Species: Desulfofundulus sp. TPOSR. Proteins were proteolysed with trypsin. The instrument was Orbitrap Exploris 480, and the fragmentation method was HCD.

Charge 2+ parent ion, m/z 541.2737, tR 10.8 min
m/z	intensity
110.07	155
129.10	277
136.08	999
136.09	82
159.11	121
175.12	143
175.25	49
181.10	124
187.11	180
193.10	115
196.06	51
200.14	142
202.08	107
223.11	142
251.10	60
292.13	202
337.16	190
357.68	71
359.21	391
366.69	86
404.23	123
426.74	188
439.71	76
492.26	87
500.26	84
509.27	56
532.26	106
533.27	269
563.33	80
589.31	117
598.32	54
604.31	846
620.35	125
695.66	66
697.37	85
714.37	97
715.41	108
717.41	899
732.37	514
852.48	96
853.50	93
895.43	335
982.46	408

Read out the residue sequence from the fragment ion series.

Precursor at m/z 541.2737 and 2+, hence neutral mass 1080.533 Da.

y series, reading in from the C-terminus, initial value water plus a proton (19.018):
y1 175.12: +156.10 = R
y3 404.23: +229.11 = a gap consistent with Q + T
y4 533.27: +129.04 = E
y5 604.31: +71.04 = A
y6 732.37: +128.06 = Q
y7 895.43: +163.06 = Y
y8 982.46: +87.03 = S
MH+ - last y ion: 99.08 = V

So far the sequence reads VSYQAE<229.11>R, with masses in place of the unread parts.

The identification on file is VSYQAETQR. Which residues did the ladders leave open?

TQ weighs 229.106, for the gap of 229.11.
Its calculated mass is 1080.520 Da, and the precursor gives 1080.533.

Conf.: probable
Explained peaks: 136.08 imm Y; 159.11 a2; 175.12 y1; 187.11 b2; 292.13 YQ internal; 357.68 y6-H2O 2+; 366.69 y6 2+; 404.23 y3; 439.71 y7-NH3 2+; 532.26 parent-H2O 2+; 533.27 y4; 604.31 y5; 732.37 y6; 895.43 y7; 982.46 y8